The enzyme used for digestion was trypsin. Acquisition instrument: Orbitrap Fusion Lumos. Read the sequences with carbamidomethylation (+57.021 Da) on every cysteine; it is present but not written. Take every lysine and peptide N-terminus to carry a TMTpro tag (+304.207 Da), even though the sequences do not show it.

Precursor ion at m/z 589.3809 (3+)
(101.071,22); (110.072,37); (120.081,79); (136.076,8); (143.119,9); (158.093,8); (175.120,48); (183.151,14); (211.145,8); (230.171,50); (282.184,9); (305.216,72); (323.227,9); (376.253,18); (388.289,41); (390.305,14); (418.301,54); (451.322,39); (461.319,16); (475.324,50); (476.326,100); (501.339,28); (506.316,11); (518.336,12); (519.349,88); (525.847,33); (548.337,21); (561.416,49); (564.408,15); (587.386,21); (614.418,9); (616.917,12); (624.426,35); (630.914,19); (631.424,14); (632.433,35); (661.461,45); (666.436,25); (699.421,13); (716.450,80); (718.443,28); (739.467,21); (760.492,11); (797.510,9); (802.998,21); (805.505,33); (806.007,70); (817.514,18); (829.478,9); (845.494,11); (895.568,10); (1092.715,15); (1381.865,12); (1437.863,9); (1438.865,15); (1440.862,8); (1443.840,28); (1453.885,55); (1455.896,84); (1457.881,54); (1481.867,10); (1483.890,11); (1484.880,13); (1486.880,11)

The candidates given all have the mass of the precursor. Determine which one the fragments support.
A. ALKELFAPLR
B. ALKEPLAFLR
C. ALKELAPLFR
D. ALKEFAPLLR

Final answer: B, ALKEPLAFLR. Matched b and y ions by option: 7 for A, 9 for B, 7 for C and 6 for D.

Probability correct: 0.99
Fragment matches:
120.08,F immonium
158.09,y_1-NH3
175.12,y_1
305.22,tag ion
376.25,b_1
461.32,b_3(2+)
506.32,y_4
525.85,b_4(2+)
630.91,b_6(2+)
666.44,b_7(2+)
699.42,y_6-NH3
716.45,y_6
845.49,y_7